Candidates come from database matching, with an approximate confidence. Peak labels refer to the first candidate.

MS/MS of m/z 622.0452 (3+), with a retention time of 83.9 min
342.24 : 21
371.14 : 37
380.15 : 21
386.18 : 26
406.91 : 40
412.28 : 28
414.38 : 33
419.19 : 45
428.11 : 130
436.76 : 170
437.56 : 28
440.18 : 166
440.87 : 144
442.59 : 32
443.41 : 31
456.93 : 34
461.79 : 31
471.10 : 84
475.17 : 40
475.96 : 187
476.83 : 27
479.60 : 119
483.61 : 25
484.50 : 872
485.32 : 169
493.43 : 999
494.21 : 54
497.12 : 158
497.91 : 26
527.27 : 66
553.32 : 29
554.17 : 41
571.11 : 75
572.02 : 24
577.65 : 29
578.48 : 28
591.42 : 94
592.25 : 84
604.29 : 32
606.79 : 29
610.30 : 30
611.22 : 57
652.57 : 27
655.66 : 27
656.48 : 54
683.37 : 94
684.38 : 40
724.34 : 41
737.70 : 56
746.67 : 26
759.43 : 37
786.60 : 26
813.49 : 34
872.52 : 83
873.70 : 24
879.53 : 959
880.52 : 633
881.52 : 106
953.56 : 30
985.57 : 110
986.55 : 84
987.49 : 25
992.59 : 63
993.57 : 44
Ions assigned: y6+ at 683.37; y8+ +PV at 879.53; y8++ at 440.18; y9+ +L at 992.59; y9++ at 497.12; y10++ +I at 553.32; b5+ at 759.43; b6+ +I at 872.52; b6++ at 436.76; b7+ +L at 985.57; b7++ at 493.43; b9++ +PV at 591.42; b7-H2O++ at 484.50; y6+ isotope at 684.38; b6+ isotope at 873.70; y8+ isotope at 880.52; b7+ isotope at 986.55; y9+ isotope at 993.57
Possible sequences:
  TK(tmt)DGQILPVPNVVVR (confidence 0.60)
Observed mass: 1863.114 Da

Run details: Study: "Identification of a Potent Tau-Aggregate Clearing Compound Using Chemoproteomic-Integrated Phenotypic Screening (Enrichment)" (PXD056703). The sample originates from Homo sapiens. Recorded for this sample: strain: SH-SY5Y; material: cell lysate; extract: streptavidin enrichment of probe-labelled proteins. Digest: trypsin. Acquired on Orbitrap Fusion Lumos with CID. Fragment masses are of low resolution, good to about 0.5 m/z.